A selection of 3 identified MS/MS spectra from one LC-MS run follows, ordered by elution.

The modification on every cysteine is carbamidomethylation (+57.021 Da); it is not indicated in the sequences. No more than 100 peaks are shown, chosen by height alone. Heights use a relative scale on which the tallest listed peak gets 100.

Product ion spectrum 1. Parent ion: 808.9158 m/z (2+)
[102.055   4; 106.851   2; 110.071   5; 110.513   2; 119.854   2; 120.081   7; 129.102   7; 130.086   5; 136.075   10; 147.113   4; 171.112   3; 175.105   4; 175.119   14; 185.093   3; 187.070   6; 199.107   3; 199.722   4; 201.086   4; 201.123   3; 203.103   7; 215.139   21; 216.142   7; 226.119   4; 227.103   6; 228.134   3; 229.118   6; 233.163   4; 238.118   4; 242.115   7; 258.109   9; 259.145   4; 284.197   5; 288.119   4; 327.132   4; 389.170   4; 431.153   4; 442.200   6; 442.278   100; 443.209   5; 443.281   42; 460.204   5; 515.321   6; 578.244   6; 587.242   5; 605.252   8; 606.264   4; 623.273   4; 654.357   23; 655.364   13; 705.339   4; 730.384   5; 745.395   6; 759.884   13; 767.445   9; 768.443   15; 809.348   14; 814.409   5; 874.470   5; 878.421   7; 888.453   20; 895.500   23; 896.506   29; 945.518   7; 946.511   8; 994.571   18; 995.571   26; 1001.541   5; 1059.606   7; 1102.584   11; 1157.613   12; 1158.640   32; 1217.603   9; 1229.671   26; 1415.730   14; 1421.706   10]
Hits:
#1 TTGEAYVQLPDPGLR (near certain, 99%)
Assignments:
* 102.055 = imm(E)
* 136.075 = imm(Y)
* 175.119 = y1
* 185.093 = b2-H2O
* 203.103 = b2
* 242.115 = b3-H2O
* 258.109 = int GEA
* 288.119 = int TGE
* 389.170 = b4
* 442.278 = y4
* 443.281 = y4 isotope
* 460.204 = b5
* 605.252 = b6-H2O
* 623.273 = b6
* 654.357 = y6
* 655.364 = y6 isotope
* 767.445 = y7
* 895.500 = y8
* 994.571 = y9

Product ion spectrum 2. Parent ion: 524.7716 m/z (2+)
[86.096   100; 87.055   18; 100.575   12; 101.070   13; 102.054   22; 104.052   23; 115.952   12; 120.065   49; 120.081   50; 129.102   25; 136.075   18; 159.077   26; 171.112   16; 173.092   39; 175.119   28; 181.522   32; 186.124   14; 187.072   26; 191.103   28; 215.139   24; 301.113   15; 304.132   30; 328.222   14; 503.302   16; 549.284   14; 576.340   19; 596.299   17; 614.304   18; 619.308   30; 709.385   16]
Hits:
#1 GENVTLIMAT (near certain, 99%)
Assignments:
* 86.096 = imm(L/I)
* 87.055 = imm(N)
* 102.054 = y1-H2O
* 104.052 = imm(M)
* 120.065 = y1
* 159.077 = a2
* 173.092 = y2-H2O
* 187.072 = b2
* 191.103 = y2
* 215.139 = int TL
* 301.113 = b3
* 304.132 = y3-H2O
* 328.222 = int TLI
* 596.299 = b6-H2O
* 614.304 = b6
* 709.385 = b7-H2O

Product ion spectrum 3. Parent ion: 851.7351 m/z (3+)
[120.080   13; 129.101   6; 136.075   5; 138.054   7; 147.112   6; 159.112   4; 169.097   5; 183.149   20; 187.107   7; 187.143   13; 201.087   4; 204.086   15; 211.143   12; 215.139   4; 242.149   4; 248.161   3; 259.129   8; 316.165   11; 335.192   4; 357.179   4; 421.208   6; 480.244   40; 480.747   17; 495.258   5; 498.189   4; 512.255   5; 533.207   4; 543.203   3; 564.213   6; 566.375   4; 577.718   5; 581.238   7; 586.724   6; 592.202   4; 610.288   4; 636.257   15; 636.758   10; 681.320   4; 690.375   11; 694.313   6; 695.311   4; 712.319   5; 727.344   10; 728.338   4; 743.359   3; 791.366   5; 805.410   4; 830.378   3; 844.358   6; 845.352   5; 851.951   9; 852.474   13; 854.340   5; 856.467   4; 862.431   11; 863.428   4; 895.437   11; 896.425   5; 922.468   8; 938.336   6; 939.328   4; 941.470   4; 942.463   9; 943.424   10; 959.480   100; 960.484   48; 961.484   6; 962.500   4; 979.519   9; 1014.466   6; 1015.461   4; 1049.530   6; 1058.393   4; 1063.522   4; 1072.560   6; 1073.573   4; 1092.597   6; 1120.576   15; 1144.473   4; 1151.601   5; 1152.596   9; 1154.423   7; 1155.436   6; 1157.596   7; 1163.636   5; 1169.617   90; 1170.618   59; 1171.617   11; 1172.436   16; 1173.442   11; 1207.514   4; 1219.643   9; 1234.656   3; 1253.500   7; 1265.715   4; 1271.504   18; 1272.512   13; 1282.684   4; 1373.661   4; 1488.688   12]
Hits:
#1 VSFSCGTDM(+15.99)GNVLPLPGDNNTITK (near certain, 99%)
Assignments:
* 120.080 = imm(F)
* 129.101 = y1-H2O
* 147.112 = y1
* 159.112 = a2
* 169.097 = b2-H2O
* 183.149 = int LP-CO
* 187.107 = b2
* 187.143 = int TI-CO
* 211.143 = int LP
* 215.139 = int TI
* 248.161 = y2
* 316.165 = b3-H2O
* 421.208 = b4
* 480.244 = y9++
* 480.747 = y9++ isotope
* 581.238 = b5
* 690.375 = y6
* 805.410 = y7
* 854.340 = b8
* 862.431 = y8
* 863.428 = y8 isotope
* 941.470 = y9-H2O
* 942.463 = y9-NH3
* 959.480 = y9
* 960.484 = y9 isotope
* 961.484 = y9 2nd isotope
* 1058.393 = b10
* 1072.560 = y10
* 1073.573 = y10 isotope
* 1151.601 = y11-H2O
* 1152.596 = y11-NH3
* 1154.423 = b11-H2O
* 1155.436 = b11-H2O isotope
* 1169.617 = y11
* 1170.618 = y11 isotope
* 1171.617 = y11 2nd isotope
* 1172.436 = b11
* 1173.442 = b11 isotope
* 1207.514 = b12-CH4SO
* 1253.500 = b12-H2O
* 1271.504 = b12
* 1272.512 = b12 isotope

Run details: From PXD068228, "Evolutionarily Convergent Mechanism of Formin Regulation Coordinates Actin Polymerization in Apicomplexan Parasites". Sample from Toxoplasma gondii ME49. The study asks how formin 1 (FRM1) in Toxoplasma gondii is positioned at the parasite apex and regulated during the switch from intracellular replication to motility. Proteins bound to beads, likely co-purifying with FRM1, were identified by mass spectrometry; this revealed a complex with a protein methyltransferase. Protease for the digest: trypsin. Measurements were performed with Orbitrap Eclipse as the instrument.